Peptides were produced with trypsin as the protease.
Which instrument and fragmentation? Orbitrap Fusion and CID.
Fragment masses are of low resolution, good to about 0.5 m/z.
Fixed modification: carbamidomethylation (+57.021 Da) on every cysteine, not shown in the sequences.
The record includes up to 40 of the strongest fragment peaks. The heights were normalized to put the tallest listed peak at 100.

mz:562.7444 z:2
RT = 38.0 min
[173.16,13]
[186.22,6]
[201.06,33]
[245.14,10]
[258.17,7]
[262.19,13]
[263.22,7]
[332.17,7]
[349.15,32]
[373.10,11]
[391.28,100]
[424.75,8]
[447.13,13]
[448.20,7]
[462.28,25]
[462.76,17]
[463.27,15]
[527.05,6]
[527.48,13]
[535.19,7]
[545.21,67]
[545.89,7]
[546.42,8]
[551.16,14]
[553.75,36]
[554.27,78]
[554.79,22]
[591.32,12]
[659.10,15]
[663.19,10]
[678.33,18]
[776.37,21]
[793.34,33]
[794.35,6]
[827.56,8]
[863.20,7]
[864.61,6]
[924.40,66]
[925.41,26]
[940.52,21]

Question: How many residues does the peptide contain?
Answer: Its length is 10 residues.

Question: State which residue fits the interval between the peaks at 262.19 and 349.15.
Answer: For a gap of 86.96, the match is serine (S), with residue mass 87.03.

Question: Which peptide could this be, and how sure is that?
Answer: AEMDSELSSR (99%)

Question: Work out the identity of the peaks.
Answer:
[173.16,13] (a2)
[186.22,6] (n/a)
[201.06,33] (b2)
[245.14,10] (y2-NH3)
[258.17,7] (n/a)
[262.19,13] (y2)
[263.22,7] (n/a)
[332.17,7] (n/a)
[349.15,32] (y3)
[373.10,11] (n/a)
[391.28,100] (n/a)
[424.75,8] (n/a)
[447.13,13] (b4)
[448.20,7] (n/a)
[462.28,25] (y4)
[462.76,17] (y8(2+))
[463.27,15] (n/a)
[527.05,6] (n/a)
[527.48,13] (y9(2+))
[535.19,7] (n/a)
[545.21,67] (n/a)
[545.89,7] (n/a)
[546.42,8] (n/a)
[551.16,14] (n/a)
[553.75,36] (p-H2O(2+))
[554.27,78] (n/a)
[554.79,22] (n/a)
[591.32,12] (y5)
[659.10,15] (n/a)
[663.19,10] (b6)
[678.33,18] (y6)
[776.37,21] (b7 or y7-NH3)
[793.34,33] (y7)
[794.35,6] (y7 M+1)
[827.56,8] (n/a)
[863.20,7] (b8)
[864.61,6] (n/a)
[924.40,66] (y8)
[925.41,26] (y8 M+1)
[940.52,21] (n/a)

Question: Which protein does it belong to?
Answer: IFT81 calponin homology domain-containing protein (AB1Y20_018309, A0AB34JN06), residues 369 to 378.

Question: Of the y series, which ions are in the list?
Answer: y2, y3, y4, y5, y6, y7, y8 and y9.